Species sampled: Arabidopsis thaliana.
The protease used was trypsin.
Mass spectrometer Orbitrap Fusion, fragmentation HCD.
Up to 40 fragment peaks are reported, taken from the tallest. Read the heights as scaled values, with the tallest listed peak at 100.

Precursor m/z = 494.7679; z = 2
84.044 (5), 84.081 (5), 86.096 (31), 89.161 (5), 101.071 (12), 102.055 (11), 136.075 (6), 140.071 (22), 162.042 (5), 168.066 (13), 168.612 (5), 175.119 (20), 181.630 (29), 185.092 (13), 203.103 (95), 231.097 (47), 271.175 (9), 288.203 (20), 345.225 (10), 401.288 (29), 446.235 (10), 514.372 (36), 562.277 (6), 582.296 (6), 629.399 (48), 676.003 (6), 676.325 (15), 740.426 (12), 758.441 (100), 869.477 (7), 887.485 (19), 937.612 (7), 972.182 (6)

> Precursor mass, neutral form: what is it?
987.521 Da = 2 × (m/z − 1.00728).

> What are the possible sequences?
TEEDILLR, 99%

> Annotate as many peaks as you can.
84.044: imm(E-H2O)
86.096: imm(L/I)
102.055: imm(E)
175.119: y1
203.103: a2
231.097: b2
271.175: y2-NH3
288.203: y2
401.288: y3
514.372: y4
629.399: y5
740.426: y6-H2O
758.441: y6
869.477: y7-H2O
887.485: y7

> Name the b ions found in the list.
b2.

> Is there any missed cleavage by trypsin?
It has none.